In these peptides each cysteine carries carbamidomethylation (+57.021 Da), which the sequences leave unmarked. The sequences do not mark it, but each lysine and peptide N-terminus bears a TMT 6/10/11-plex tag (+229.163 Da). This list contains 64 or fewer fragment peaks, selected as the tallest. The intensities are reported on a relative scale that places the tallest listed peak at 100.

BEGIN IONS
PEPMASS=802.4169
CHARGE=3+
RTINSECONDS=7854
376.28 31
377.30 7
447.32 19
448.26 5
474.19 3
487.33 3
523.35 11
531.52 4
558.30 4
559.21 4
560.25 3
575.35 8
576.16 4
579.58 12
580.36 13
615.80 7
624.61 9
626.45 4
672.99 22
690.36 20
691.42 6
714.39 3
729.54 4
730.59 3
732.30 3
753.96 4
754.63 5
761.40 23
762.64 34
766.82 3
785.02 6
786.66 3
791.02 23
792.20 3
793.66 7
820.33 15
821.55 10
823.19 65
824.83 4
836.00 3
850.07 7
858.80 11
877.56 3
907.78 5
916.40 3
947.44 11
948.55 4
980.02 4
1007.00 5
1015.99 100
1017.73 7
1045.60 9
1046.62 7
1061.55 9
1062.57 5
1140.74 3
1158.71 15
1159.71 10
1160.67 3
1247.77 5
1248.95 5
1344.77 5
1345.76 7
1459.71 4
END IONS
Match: TIDTCPQIWNWADQAK (99%)
Mods: only the fixed ones
Chemical formula: C102[13C]8H167N25[15N]2O31S
Explained intensity: 54%
Taxon: Paratrimastix pyriformis
Measured neutral mass: 2404.229 Da
Assigned peaks: b11^2+ 823.19 | y1 376.28 | y5 761.40 | b9^2+ 672.99 | y4 690.36 | y2 447.32 | b8 1158.71 | b5 820.33 | b8^2+ 579.58 | b12^2+ 858.80 | y6 947.44 | b7^2+ 523.35 | b8 M+1 1159.71 | y8^2+ 624.61 | b7 1045.60 | y7 1061.55 | y3 575.35 | y1 M+1 377.30 | b7 M+1 1046.62 | y4 M+1 691.42 | y8 1247.77 | y7 M+1 1062.57 | y8 M+1 1248.95 | b9 1344.77 | y2 M+1 448.26 | b3 559.21 | y3-NH3 558.30 | y6 M+1 948.55 | b14^2+ 980.02

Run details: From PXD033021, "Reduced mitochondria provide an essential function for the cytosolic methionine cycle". Sample source (organism): Paratrimastix pyriformis. Experimental condition: material: cells; tmt channels: differential centrifugation subcellular fractions (LOPIT). Proteins were digested with trypsin. Which instrument and fragmentation? Orbitrap Fusion and CID. Fragment masses are of low resolution, good to about 0.5 m/z.